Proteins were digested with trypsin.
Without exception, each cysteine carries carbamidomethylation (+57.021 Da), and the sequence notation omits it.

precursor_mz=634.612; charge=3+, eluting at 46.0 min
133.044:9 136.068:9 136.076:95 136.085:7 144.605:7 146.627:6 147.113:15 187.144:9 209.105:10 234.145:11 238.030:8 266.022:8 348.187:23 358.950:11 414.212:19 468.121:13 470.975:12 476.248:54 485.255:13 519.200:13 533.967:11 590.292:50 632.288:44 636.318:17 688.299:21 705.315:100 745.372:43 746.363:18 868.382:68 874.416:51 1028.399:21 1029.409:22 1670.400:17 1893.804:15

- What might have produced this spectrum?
  IYHAM[Oxidation]LECYDNGANSK
Chance of being right: 0.99

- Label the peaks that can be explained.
  immonium C(cam) at 133.044 | immonium Y at 136.076 | y1+ at 147.113 | internal HA at 209.105 | y2+ at 234.145 | y3+ at 348.187 | b3+ at 414.212 | y5+ at 476.248 | b4+ at 485.255 | internal YHAM[Oxidation] at 519.200 | y6+ at 590.292 | b5+ at 632.288 | y7-NH3+ at 688.299 | y7+ at 705.315 | b6+ at 745.372 | y8+ at 868.382 | b7+ at 874.416 | y9+ at 1028.399 | y9+ isotope at 1029.409

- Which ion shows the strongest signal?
  The signal at m/z 705.315 is annotated y7+: the last 7 residues (DNGANSK), charge 1+.